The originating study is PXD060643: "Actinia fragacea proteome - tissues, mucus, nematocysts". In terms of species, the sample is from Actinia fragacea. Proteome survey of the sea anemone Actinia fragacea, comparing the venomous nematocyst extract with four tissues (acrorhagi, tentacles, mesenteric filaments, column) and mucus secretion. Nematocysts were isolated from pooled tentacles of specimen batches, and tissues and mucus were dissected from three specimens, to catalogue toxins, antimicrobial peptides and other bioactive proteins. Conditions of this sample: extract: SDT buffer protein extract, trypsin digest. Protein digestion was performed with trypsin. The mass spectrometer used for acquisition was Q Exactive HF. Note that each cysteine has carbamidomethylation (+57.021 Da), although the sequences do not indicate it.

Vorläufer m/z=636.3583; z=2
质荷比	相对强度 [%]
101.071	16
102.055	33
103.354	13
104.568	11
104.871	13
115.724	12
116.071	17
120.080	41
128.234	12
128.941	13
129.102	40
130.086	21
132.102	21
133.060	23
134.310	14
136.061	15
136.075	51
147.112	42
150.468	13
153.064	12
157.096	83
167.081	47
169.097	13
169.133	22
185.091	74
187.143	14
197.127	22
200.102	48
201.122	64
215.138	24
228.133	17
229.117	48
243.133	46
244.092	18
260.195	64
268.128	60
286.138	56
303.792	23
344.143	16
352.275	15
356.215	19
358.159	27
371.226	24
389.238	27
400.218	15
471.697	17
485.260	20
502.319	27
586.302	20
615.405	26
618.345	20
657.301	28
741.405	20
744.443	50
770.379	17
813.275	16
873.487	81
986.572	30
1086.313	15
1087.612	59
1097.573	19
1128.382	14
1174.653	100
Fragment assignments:
147.112  y(1)
260.195  y(2)
389.238  y(3)
502.319  y(4)
615.405  y(5)
744.443  y(6)
873.487  y(7)
986.572  y(8)
1087.612  y(9)
1174.653  y(10)
185.091  b(2)
286.138  b(3)
657.301  b(6)
770.379  b(7)
129.102  y(1)-H2O
130.086  y(1)-NH3
371.226  y(3)-H2O
167.081  b(2)-H2O
268.128  b(3)-H2O
157.096  a(2)
187.143  internal-TL-CO
197.127  internal-TL-H2O
215.138  internal-TL
243.133  internal-LE
356.215  internal-ELL
485.260  internal-LEEL
102.055  imm E
Possible identities:
* PSTLEELLELK (prob. 0.99)
Monoisotopic mass: 1270.7020 Da
Mass error: +0.0 ppm
Intensity explained: 60%
Backbone bonds with an ion: 10 of 10
Stretches of unproven order: none